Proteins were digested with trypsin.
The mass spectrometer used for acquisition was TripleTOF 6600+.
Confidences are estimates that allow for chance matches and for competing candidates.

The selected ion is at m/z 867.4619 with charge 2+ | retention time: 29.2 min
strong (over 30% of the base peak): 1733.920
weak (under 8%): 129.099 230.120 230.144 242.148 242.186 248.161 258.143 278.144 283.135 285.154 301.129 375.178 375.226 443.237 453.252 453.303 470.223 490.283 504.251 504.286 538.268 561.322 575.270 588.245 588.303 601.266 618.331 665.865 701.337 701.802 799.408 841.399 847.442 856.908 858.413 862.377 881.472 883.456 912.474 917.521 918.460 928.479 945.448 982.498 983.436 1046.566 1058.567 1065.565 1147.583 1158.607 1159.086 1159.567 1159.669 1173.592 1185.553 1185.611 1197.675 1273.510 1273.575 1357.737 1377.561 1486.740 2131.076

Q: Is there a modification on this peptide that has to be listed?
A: No, nothing to report.

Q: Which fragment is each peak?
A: 248.161 y2, 490.283 y4, 561.322 y5, 917.521 y8, 1046.566 y9, 1159.669 y10, 575.270 b6, 1058.567 b10, 1173.592 b11, 1357.737 b13, 1486.740 b14, 928.479 b9-17

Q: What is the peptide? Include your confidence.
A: SSLSEALEKIDAIETK
Reliability: 99%
Not ruled out: none in contention

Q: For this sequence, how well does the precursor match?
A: The m/z should be 867.4620 in theory, so the error is -0.1 ppm.